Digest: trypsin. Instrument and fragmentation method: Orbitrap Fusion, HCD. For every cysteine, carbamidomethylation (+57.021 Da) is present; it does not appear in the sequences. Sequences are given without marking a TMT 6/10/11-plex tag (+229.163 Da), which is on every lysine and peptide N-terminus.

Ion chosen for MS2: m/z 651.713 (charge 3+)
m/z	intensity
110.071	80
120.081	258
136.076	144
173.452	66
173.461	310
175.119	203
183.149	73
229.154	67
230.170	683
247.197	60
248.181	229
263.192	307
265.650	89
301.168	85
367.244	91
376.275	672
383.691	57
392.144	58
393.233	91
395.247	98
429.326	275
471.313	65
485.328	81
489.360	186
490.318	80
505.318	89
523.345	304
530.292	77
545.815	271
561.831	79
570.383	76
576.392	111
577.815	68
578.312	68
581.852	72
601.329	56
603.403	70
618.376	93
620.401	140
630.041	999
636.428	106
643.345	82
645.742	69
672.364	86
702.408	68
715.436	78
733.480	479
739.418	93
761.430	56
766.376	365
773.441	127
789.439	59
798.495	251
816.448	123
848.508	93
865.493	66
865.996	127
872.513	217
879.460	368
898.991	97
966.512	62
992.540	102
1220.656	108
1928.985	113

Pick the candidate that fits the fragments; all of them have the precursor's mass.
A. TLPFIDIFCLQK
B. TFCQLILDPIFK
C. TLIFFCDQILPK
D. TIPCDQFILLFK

Option B: TFCQLILDPIFK. Matched b and y ions per candidate: 1 for A, 10 for B, 1 for C and 3 for D.

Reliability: confident
Interpreted peaks:
mz,ion
120.081,F immonium
230.170,cleaved tag
367.244,y4^2+
376.275,y1
523.345,y2
636.428,y3
733.480,y4
766.376,b4
848.508,y5
879.460,b5
992.540,b6
1220.656,b8